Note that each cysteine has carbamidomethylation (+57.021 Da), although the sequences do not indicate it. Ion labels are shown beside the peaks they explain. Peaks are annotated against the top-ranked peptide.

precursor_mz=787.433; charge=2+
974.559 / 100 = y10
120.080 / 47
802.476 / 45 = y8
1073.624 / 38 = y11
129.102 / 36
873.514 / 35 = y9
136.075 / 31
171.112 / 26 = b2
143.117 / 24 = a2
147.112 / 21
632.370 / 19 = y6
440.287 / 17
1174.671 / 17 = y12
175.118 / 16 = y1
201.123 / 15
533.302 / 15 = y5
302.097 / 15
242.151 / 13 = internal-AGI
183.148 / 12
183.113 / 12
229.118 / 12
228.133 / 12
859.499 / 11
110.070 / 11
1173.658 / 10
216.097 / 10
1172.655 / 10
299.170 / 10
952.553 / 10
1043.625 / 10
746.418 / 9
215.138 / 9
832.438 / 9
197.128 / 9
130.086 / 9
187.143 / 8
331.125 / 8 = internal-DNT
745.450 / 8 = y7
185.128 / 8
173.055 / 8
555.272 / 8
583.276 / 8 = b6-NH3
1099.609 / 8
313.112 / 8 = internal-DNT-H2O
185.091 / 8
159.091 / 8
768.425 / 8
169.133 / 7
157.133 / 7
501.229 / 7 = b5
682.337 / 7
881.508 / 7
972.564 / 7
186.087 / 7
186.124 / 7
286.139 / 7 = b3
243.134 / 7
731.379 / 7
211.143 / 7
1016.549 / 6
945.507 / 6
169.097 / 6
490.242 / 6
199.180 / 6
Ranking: {"GLDNTVTAGIVSALSR": "99%"}
Modified residues: none; Chemical formula: C66H116N20O24; Theoretical neutral mass: 1572.8471 Da; Precursor neutral mass: 1572.851 Da; Stretches of unproven order: G1-L2, S12-S15

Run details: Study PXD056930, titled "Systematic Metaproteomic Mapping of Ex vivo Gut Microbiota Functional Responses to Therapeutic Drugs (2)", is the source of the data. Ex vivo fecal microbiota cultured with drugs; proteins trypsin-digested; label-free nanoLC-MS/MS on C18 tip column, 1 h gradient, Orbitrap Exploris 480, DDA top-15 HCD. Recorded for this sample: organism: human gut metagenome; material: feces (ex vivo cultured gut microbiota). The sample was digested using trypsin. Mass spectrometer Orbitrap Exploris 480, fragmentation HCD.